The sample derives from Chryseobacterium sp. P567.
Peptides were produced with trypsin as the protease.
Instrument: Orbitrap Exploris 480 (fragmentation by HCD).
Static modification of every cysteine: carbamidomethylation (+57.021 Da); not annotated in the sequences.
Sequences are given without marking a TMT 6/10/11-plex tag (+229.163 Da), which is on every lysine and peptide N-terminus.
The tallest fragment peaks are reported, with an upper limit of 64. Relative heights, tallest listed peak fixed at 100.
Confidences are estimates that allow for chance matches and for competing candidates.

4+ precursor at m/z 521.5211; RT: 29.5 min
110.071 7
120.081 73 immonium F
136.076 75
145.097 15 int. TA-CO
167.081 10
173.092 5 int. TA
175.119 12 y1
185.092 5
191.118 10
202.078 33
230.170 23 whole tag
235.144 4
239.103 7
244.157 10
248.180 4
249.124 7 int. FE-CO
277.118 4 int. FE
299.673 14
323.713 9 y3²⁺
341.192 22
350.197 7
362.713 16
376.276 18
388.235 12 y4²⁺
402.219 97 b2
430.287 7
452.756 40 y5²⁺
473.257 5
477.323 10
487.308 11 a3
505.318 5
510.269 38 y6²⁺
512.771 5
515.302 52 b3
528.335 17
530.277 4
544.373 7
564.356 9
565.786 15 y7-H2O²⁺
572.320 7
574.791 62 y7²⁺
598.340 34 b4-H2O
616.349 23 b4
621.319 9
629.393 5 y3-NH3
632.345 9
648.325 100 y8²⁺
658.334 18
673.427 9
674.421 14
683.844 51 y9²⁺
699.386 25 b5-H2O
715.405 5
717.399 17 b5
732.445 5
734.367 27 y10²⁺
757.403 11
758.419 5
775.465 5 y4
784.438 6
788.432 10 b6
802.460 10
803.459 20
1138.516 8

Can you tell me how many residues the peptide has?
A total of 14 residues.

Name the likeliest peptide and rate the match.
GDITTAFEDEENKR
Est. probability: 99%

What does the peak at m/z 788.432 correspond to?
Ion: b6. m/z: 788.432. Corresponds to the first 6 residues (GDITTA), charge 1+.

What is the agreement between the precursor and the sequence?
Since the calculated m/z is 521.5232, the error works out to -3.9 ppm.